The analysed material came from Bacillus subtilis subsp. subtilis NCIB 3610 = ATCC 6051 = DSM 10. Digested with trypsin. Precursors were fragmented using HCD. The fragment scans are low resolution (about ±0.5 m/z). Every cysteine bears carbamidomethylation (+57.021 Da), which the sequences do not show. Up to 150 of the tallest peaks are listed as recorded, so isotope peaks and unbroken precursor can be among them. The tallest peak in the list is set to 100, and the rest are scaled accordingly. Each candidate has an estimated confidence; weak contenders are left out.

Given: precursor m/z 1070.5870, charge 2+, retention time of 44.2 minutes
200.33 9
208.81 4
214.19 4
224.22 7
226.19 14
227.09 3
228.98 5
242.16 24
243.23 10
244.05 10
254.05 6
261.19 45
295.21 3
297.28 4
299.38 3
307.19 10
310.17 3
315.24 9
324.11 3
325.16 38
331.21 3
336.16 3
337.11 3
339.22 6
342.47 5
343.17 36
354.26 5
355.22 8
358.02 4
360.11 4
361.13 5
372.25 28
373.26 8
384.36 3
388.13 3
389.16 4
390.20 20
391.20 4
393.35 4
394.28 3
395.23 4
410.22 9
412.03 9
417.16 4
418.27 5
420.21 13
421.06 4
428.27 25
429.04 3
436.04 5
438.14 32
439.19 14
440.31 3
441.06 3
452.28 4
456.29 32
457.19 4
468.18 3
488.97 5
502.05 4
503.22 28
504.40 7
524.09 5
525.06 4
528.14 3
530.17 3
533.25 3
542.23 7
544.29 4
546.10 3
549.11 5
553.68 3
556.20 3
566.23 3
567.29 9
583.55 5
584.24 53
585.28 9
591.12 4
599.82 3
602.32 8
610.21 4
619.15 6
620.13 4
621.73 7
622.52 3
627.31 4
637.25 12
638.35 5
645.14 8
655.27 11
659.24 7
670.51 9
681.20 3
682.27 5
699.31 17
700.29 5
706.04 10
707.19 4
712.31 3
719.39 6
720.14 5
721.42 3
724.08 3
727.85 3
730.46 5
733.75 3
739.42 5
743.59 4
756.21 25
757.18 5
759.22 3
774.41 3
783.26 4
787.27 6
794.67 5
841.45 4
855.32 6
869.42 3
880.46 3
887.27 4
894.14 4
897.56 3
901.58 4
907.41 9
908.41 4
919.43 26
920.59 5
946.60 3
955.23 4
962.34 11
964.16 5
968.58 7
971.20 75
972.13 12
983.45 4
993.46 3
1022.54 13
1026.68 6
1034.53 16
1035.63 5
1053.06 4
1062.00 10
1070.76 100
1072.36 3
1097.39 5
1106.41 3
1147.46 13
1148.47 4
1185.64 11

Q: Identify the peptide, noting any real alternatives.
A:
1. AQPGSTIKPILDYGPVIENK 99%

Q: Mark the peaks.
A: 244.05 (y2-NH3); 261.19 (y2); 336.16 (b4-H2O); 354.26 (b4); 390.20 (y3); 391.20 (y3 M+1); 441.06 (b5); 503.22 (y4); 504.40 (y4 M+1); 524.09 (b6-H2O); 542.23 (b6); 602.32 (y5); 627.31 (a7); 637.25 (b7-H2O); 655.27 (b7); 699.31 (y6); 700.29 (y6 M+1); 756.21 (y7); 757.18 (y7 M+1); 880.46 (b9); 919.43 (y8); 920.59 (y8 M+1); 971.20 (y18²⁺); 993.46 (b10); 1034.53 (y9); 1035.63 (y9 M+1); 1147.46 (y10); 1148.47 (y10 M+1)

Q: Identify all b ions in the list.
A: b4, b5, b6, b7, b9 and b10.

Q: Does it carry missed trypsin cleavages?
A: No.

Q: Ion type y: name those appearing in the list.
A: y2, y3, y4, y5, y6, y7, y8, y9, y10 and y18.

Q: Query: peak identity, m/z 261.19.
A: The identity of the m/z 261.19 peak is y2: the last 2 residues (NK), charge 1+.